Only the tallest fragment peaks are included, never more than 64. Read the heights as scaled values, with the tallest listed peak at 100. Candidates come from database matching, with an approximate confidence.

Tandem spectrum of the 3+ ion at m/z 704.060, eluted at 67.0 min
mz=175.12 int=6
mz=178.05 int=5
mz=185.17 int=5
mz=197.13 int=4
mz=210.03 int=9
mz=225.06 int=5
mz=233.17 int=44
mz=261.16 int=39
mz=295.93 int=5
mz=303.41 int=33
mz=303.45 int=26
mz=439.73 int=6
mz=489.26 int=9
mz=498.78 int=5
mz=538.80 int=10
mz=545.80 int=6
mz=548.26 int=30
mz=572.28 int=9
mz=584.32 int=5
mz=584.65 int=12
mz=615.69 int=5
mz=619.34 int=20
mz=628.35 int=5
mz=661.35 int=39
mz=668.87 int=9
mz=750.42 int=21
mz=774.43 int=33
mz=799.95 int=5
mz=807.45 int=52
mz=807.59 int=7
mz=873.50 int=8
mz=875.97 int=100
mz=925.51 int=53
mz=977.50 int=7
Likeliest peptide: FLVHNVRELEVLLMQNR (0.99)
Modifications: none
Molecular formula: C94H156N28O25S
Calculated mass: 2109.1517 Da
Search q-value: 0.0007
Precursor neutral mass: 2109.158 Da
Ions assigned:
ion	m/z
y1	175.12
a2	233.17
b2	261.16
y4	548.26
y14+++	584.32
b10++	619.34
y5	661.35
b11++	668.87
y12++	750.42
y6	774.43
y13++	807.45
y7	873.50
y14++	875.97
y15++	925.51

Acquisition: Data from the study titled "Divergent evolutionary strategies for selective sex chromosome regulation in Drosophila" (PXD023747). The sample originates from Drosophila virilis. The study asks how the dosage compensation complex selects X-chromosome binding sites in Drosophila virilis compared with D. melanogaster. FLAG-tagged virilis MSL2 was affinity-purified and its interacting proteins identified by label-free mass spectrometry against FLAG-only control pull-downs, with 4 biological replicates each. Recorded for this sample: treatment: FLAG pull-down of MSL2vir-FLAG; extract: anti-FLAG affinity purification, on-bead tryptic digest. Protease used: trypsin. Instrument and fragmentation method: Q Exactive HF, HCD.